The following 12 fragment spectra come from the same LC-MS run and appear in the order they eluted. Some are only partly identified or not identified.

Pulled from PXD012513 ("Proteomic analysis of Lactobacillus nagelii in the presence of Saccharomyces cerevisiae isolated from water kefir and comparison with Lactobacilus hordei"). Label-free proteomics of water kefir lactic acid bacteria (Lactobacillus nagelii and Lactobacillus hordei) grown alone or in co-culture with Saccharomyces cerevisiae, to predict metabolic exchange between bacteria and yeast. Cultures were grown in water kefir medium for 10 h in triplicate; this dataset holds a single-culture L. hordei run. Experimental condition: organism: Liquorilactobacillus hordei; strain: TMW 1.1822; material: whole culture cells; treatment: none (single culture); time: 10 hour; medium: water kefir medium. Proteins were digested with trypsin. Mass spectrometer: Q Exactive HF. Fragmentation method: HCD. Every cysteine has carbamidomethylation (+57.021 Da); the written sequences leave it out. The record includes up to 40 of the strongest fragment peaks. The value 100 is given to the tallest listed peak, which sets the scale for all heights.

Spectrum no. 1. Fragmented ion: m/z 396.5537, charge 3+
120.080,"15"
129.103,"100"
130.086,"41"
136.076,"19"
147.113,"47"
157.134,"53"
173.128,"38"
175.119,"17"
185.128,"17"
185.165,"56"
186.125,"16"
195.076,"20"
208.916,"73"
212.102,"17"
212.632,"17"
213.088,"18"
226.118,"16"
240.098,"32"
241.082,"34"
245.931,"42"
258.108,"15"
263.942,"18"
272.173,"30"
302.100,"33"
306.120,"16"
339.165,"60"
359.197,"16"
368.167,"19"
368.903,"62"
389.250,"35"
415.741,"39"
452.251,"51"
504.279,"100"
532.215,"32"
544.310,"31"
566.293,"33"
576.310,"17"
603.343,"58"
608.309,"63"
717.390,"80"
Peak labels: y1-H2O at 129.10; y4 at 504.28; y6 at 717.39; b3-H2O at 339.17; y5 at 603.34; b4-H2O at 452.25; y1 at 147.11; y1-NH3 at 130.09; y7 2+ at 415.74; y3 at 389.25; b2-NH3 at 241.08; b5-H2O at 566.29; b2-H2O at 240.10; y6 2+ at 359.20; b2 at 258.11
Assignment: QEVINVDNKK selected as M+1
ID confidence: secure, 99%

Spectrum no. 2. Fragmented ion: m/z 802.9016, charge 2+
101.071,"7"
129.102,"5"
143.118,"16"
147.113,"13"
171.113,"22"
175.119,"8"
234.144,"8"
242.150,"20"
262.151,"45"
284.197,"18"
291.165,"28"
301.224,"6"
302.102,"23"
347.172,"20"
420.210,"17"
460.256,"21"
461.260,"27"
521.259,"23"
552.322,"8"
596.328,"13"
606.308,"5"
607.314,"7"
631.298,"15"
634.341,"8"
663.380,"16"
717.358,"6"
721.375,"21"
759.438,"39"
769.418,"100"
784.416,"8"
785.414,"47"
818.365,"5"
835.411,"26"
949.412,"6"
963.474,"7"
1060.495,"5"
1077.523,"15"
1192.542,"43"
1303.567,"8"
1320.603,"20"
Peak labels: y11 at 1192.54; y3 at 291.17; y8 at 835.41; y5 at 521.26; b2 at 171.11; y7 at 721.38; LQ internal at 242.15; y12 at 1320.60; b3 at 284.20; y4 at 420.21; a2 at 143.12; y10 at 1077.52; y1 at 147.11; y12-NH3 at 1303.57; y6 at 634.34; y2 at 234.14; y9 at 963.47; Q immonium at 101.07; y13 2+ at 717.36; y10-NH3 at 1060.50; y1-H2O at 129.10
Assignment: GLLQDNQNSLTEGSK selected as M+1
ID confidence: secure, 99%

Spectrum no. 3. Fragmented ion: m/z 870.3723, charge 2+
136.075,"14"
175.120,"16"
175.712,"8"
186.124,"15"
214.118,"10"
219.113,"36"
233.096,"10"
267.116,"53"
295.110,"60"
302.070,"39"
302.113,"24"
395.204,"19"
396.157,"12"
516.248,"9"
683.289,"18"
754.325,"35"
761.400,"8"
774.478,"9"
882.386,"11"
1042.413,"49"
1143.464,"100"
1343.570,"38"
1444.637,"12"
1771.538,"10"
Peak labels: y9 at 1143.46; b2 at 295.11; a2 at 267.12; y8 at 1042.41; y11 at 1343.57; y6 at 754.33; y3 at 395.20; y5 at 683.29; y1 at 175.12; Y immonium at 136.08; y12 at 1444.64; b3 at 396.16; y7 at 882.39; MT internal at 233.10
Assignment: YMTSLTCQACQGYR selected as M+1
ID confidence: secure, 99%

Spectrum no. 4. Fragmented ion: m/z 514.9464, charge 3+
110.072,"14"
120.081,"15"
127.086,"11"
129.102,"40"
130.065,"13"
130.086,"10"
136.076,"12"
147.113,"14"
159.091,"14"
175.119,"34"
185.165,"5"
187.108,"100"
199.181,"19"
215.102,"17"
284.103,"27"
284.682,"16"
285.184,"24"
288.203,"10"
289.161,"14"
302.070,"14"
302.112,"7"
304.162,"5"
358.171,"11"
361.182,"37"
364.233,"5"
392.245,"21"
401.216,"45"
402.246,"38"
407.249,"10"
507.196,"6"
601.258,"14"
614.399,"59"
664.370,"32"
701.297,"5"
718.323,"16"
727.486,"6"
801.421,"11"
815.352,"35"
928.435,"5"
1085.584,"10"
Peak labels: a2 at 187.11; y5 at 614.40; y3 at 402.25; b8 at 815.35; y1 at 175.12; y12 2+ at 664.37; b2 at 215.10; y2 at 289.16; GGKD internal at 358.17; y9 at 1085.58; y6 at 727.49; b9 at 928.44
Assignment: DVGGKDQDIVLINR selected as M+1
ID confidence: secure, 99%

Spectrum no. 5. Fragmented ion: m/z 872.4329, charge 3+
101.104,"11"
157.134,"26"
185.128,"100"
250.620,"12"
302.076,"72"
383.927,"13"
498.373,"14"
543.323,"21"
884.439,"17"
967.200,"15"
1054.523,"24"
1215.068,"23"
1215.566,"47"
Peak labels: b2 at 185.13; y21 2+ M+1 at 1215.57; a2 at 157.13; y18 2+ at 1054.52; y21 2+ at 1215.07; y5 at 543.32; y8 at 884.44
Assignment: IASSFYEDTLRPSYVPEDKGNPK selected as M+2
ID confidence: uncertain, 60%

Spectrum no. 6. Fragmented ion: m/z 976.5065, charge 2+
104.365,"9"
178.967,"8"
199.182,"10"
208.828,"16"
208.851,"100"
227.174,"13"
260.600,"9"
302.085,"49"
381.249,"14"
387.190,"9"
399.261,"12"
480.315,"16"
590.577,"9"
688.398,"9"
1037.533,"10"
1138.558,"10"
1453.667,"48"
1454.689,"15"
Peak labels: y14 at 1453.67; b5-H2O at 480.32; b4-H2O at 381.25; b2 at 227.17; b4 at 399.26; y10 at 1037.53; a2 at 199.18; y11 at 1138.56; y7 at 688.40
Assignment: LLATVGEETGEYGAAQLTK selected as M+1
ID confidence: probable, 90%

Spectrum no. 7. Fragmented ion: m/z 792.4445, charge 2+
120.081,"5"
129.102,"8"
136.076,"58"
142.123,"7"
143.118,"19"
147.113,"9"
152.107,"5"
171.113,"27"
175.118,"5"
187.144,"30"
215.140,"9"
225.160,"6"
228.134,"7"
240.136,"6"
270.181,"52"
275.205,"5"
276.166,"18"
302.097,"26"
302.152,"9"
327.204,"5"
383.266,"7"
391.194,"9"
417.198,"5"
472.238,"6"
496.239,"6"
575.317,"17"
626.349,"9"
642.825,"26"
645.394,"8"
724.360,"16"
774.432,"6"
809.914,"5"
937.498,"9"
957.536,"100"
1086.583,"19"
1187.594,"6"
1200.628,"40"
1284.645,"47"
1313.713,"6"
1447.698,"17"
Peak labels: y9 at 957.54; b3 at 270.18; y11 at 1200.63; b2 at 171.11; a2 at 143.12; y10 at 1086.58; y2 at 276.17; y5 at 575.32; y3 at 391.19; b6 at 626.35; b4 at 383.27; LN internal at 228.13; y12 at 1313.71; VLN internal at 327.20; y1 at 175.12
Assignment: GIVLNEPSVVAIDTR selected as M+1
ID confidence: secure, 99%

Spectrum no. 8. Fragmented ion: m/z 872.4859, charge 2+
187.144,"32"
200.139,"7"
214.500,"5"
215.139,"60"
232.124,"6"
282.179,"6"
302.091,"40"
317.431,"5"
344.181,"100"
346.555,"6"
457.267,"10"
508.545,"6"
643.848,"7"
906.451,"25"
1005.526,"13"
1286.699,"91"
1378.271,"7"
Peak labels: b3 at 344.18; y14 at 1286.70; b2 at 215.14; a2 at 187.14; y10 at 906.45; y11 at 1005.53; b4 at 457.27; y14 2+ at 643.85; IPA internal at 282.18
Assignment: TLEIPAIVGSGDATSAIK selected as M+1
ID confidence: probable, 90%

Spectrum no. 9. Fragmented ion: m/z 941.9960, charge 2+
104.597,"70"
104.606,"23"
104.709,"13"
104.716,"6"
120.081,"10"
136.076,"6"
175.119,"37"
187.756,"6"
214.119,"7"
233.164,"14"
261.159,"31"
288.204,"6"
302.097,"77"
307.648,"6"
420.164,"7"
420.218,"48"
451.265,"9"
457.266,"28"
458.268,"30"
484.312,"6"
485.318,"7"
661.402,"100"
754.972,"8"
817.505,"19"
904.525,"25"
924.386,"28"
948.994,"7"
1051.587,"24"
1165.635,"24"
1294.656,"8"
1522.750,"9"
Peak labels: y5 at 661.40; y1 at 175.12; b2 at 261.16; y8 at 904.53; y10 at 1165.64; y9 at 1051.59; a2 at 233.16; F immonium at 120.08; y13 at 1522.75; y3 at 451.27; y11 at 1294.66; VN internal at 214.12; y2 at 288.20; Y immonium at 136.08
Assignment: LFVNNENFSGVPIYIR selected as M+1
ID confidence: secure, 98%

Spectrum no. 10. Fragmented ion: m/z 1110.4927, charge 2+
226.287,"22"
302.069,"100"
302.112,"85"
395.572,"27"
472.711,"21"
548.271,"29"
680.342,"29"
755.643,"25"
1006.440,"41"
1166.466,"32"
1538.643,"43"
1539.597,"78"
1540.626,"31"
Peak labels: y14 at 1538.64; y9 at 1006.44; y10 at 1166.47; b6 at 680.34
Assignment: LFSFNAPFGACPECDGLGMK selected as M+2
ID confidence: uncertain, 60%

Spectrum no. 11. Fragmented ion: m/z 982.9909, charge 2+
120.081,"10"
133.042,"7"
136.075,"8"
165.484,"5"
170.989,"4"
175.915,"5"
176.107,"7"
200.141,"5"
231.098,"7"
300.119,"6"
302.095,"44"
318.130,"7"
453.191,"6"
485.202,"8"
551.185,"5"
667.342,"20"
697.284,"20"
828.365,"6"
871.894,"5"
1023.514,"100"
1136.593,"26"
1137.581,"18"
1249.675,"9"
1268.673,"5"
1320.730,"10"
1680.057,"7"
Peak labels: y9 at 1023.51; y10 at 1136.59; y5 at 667.34; b6-H2O at 697.28; F immonium at 120.08; y12 at 1320.73; y11 at 1249.68; Y immonium at 136.08; SYYA internal at 485.20; b2 at 231.10; b3 at 318.13; b7 at 828.37; b3-H2O at 300.12
Assignment: TESYYAIIPATSPFFEK selected as M+1
ID confidence: probable, 90%

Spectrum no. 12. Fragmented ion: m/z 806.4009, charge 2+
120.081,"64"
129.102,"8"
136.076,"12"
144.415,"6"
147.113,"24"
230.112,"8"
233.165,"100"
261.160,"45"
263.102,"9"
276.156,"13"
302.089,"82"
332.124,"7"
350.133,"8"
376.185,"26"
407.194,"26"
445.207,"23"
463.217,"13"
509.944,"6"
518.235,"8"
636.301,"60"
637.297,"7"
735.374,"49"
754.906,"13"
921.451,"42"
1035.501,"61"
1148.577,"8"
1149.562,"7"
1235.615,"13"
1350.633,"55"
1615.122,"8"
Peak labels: a2 at 233.17; F immonium at 120.08; y8 at 1035.50; y5 at 636.30; y11 at 1350.63; y6 at 735.37; b2 at 261.16; y7 at 921.45; y3 at 407.19; b3 at 376.19; y1 at 147.11; b4-H2O at 445.21; b4 at 463.22; y2 at 276.16; y10 at 1235.62; FD internal at 263.10; y9 at 1148.58; FDS internal at 350.13; y1-H2O at 129.10; TQ internal at 230.11; y4-NH3 at 518.24; FDS-H2O internal at 332.12
Assignment: IFDSLNWVTQMEK selected as M+1
ID confidence: secure, 99%